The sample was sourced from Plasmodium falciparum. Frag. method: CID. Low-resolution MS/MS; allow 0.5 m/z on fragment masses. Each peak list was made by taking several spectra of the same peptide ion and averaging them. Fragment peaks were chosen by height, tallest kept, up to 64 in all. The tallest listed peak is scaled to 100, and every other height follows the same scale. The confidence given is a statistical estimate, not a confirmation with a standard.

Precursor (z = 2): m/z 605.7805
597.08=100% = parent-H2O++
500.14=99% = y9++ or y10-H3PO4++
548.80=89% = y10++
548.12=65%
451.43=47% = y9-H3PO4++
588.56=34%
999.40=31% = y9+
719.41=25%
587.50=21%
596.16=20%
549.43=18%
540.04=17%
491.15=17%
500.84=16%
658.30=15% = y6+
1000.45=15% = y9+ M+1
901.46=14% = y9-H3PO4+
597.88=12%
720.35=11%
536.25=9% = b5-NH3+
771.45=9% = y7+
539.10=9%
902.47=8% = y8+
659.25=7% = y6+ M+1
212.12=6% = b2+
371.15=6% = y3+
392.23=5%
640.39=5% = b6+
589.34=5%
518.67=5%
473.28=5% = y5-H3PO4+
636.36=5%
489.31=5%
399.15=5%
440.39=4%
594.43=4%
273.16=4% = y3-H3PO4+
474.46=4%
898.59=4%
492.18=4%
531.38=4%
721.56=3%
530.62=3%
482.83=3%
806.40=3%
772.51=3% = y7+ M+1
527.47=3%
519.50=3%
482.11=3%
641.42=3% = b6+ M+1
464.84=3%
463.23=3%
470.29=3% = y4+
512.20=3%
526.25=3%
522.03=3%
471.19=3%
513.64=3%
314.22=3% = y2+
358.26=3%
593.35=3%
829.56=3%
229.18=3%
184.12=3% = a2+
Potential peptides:
1) NPPMISTVGS[Phospho]K - 0.70
2) NPPMIS[Phospho]TVGSK - 0.25